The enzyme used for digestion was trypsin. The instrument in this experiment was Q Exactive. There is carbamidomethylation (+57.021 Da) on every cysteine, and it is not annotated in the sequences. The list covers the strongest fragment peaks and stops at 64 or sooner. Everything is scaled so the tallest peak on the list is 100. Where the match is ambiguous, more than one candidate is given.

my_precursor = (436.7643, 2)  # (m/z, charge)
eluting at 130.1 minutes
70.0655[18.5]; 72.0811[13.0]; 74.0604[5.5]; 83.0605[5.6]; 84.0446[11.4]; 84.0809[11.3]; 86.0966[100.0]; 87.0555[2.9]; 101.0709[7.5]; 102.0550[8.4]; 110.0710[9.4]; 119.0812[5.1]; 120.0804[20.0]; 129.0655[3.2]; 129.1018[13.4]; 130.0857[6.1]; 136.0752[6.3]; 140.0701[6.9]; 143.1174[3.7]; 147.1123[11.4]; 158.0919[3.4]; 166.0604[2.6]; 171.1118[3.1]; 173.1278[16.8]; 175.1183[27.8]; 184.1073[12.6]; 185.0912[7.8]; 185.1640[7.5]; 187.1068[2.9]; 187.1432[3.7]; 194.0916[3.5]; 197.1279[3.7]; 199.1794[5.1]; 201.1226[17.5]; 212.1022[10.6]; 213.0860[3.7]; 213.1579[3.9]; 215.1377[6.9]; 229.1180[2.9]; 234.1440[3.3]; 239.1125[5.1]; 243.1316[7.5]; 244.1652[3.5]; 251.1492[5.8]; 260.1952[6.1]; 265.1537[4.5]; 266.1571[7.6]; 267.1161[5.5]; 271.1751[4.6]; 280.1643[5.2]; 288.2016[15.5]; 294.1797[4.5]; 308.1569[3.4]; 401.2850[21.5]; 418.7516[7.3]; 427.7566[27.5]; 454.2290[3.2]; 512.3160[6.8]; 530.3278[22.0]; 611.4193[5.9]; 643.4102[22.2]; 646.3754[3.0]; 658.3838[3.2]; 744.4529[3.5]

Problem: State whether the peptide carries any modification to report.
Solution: No, none to report.

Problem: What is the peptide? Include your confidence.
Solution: QTLEILR
ID confidence: 0.99

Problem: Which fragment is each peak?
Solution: 175.1183 -> y1, 288.2016 -> y2, 401.2850 -> y3, 530.3278 -> y4, 643.4102 -> y5, 744.4529 -> y6, 158.0919 -> y1-NH3, 271.1751 -> y2-NH3, 512.3160 -> y4-H2O, 212.1022 -> b2-H2O, 213.0860 -> b2-NH3, 454.2290 -> b4-H2O, 101.0709 -> a1, 427.7566 -> precursor-H2O^2+, 187.1432 -> internal TL-CO, 197.1279 -> internal TL-H2O, 215.1377 -> internal TL, 243.1316 -> internal LE, 74.0604 -> Imm-T, 84.0446 -> Imm-E-H2O, 86.0966 -> Imm-L/I, 102.0550 -> Imm-E